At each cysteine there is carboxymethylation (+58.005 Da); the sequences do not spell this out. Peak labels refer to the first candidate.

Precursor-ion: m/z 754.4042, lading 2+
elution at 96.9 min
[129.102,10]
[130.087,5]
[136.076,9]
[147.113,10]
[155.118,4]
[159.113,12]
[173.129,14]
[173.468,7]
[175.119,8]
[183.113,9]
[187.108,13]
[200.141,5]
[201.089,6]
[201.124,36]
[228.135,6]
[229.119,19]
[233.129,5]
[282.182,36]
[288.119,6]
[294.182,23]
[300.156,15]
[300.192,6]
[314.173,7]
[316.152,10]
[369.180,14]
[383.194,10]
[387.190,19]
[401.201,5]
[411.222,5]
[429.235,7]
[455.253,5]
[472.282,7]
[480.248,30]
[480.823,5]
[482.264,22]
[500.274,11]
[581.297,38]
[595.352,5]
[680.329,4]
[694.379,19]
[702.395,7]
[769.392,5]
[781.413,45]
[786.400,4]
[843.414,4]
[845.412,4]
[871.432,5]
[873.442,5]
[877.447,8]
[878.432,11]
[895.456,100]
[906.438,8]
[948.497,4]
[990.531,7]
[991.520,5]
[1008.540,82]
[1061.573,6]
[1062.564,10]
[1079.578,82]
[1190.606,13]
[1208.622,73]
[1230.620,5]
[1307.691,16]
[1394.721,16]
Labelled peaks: 129.102 = y1-H2O | 130.087 = y1-NH3 | 147.113 = y1 | 159.113 = int(SV-CO) | 173.129 = a2 | 183.113 = b2-H2O | 187.108 = int(SV) | 200.141 = int(LN-CO) | 201.089 = int(EA) | 201.124 = b2 | 228.135 = int(LN) | 229.119 = int(VE) | 282.182 = b3-H2O | 288.119 = int(TGE) | 294.182 = y2 | 300.156 = int(VEA) | 300.192 = b3 | 314.173 = int(EAL) | 316.152 = int(SVE) | 387.190 = int(SVEA) | 401.201 = int(LTGE) | 411.222 = b4-H2O | 429.235 = b4 | 472.282 = a5 | 480.248 = y4 | 482.264 = b5-H2O | 500.274 = b5 | 581.297 = y5 | 595.352 = b6-H2O | 694.379 = y6 | 781.413 = y7 | 877.447 = y8-H2O | 878.432 = y8-NH3 | 895.456 = y8 | 990.531 = y9-H2O | 991.520 = y9-NH3 | 1008.540 = y9 | 1061.573 = y10-H2O | 1079.578 = y10 | 1190.606 = y11-H2O | 1208.622 = y11 | 1307.691 = y12 | 1394.721 = y13
Putative peptide: LSVEALNSLTGEFK (99%)
Mods: none
Molecular formula: C67H110N16O23
Calculated monoisotopic mass: 1506.7930 Da
Error: +0.6 ppm
Matched intensity: 87%
Source protein: Creatine kinase M-type (CKM, Q5XLD3)
Protein positions: 157-170
Observed mass: 1506.794 Da
Residues whose order the peaks leave open: G11-E12

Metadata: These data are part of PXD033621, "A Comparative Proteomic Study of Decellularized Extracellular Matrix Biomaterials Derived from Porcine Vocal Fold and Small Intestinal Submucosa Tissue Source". The origin of the sample is Sus scrofa. Recorded for this sample: material: vocal fold; treatment: decellularized. Proteins were cut into peptides with trypsin. Instrument of acquisition: Orbitrap Fusion.